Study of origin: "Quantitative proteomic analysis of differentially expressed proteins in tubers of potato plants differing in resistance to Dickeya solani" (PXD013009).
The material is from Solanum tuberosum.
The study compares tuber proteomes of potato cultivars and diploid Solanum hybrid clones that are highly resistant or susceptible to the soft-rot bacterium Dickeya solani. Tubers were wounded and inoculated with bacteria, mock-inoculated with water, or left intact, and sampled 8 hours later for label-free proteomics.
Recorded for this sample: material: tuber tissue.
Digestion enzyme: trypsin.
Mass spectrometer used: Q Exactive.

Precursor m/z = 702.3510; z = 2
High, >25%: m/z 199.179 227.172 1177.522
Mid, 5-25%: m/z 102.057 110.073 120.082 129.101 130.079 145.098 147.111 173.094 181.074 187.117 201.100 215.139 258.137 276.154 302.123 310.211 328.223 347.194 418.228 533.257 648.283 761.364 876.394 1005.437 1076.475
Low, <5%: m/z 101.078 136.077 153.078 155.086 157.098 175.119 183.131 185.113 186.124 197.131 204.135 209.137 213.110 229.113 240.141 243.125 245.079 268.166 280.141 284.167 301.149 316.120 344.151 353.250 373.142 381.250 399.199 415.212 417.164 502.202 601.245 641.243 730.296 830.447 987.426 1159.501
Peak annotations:
| m/z | ion |
|---|---|
| 147.111 | y1 +K |
| 276.154 | y2 +E |
| 347.194 | y3 +A |
| 418.228 | y4 +A |
| 533.257 | y5 +D |
| 648.283 | y6 +D |
| 761.364 | y7 +L |
| 876.394 | y8 +D |
| 1005.437 | y9 +E |
| 1076.475 | y10 +A |
| 1177.522 | y11 +T |
| 227.172 | b2 +LI |
| 328.223 | b3 +T |
| 129.101 | y1-H2O |
| 987.426 | y9-H2O |
| 1159.501 | y11-H2O |
| 310.211 | b3-H2O |
| 381.250 | b4-H2O |
| 199.179 | a2 |
| 215.139 | internal IT |
| 417.164 | internal TAED |
First choice: LITAEDLDDAAEK
Reliability: secure, 99%
Modified residues: none; Error: +3.3 ppm; Intensity explained: 64%; Bond coverage: 11 of 12; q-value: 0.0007; Precursor neutral mass: 1402.687 Da